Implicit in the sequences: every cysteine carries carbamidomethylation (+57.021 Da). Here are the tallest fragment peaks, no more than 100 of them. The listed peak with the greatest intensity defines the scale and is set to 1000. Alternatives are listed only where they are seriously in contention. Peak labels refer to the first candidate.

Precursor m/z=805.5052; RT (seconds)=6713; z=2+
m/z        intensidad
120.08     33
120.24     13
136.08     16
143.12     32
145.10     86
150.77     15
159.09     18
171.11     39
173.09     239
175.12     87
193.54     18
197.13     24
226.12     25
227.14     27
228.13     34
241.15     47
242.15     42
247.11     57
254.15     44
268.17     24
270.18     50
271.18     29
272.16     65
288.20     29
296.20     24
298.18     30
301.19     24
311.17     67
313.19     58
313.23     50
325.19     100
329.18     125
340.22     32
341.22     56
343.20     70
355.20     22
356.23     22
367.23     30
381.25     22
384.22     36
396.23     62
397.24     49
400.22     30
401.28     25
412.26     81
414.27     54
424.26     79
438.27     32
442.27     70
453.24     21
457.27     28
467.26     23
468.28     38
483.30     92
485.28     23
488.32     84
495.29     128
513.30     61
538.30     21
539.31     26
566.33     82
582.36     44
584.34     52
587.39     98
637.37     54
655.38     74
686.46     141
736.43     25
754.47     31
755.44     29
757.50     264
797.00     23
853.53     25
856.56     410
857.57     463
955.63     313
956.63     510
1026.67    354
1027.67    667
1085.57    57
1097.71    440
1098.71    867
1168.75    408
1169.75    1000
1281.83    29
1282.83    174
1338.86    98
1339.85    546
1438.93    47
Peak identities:
175.12 → y1+ +R
288.20 → y2+ +L
488.32 → y4+ +SL
587.39 → y5+ +V
686.46 → y6+ +V
757.50 → y7+ +A
856.56 → y8+ +V
955.63 → y9+ +V
1026.67 → y10+ +A
1097.71 → y11+ +A
1168.75 → y12+ +A
1281.83 → y13+ +L
1338.86 → y14+ +G
173.09 → b2+ +TA
272.16 → b3+ +V
329.18 → b4+ +G
442.27 → b5+ +L
513.30 → b6+ +A
584.34 → b7+ +A
655.38 → b8+ +A
271.18 → y2-NH3+
254.15 → b3-H2O+
311.17 → b4-H2O+
424.26 → b5-H2O+
495.29 → b6-H2O+
566.33 → b7-H2O+
637.37 → b8-H2O+
736.43 → b9-H2O+
145.10 → a2+
301.19 → a4+
414.27 → a5+
143.12 → internal AV-CO
171.11 → internal AV
228.13 → internal AVG
242.15 → internal GLA
270.18 → internal VGL
313.19 → internal GLAA
341.22 → internal AVGL
Proposed peptide: TAVGLAAAVVAVVSLLR (0.99)
Chemical formula: C73H132N20O20 | Bonds covered: 14 of 16 | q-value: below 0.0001 | Source protein: Dense granule protein 5 (GRA5, Q07828) | Protein positions: 75-91 | Precursor neutral mass: 1608.996 Da | Stretches of unproven order: T1-A2, S14-L15

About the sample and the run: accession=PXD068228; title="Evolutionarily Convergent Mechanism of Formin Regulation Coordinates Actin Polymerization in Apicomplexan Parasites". The origin of the sample is Toxoplasma gondii ME49. Sample conditions: strain: ME49; extract: in-gel tryptic digest. Protein cleavage by trypsin. Spectra were acquired on Orbitrap Eclipse.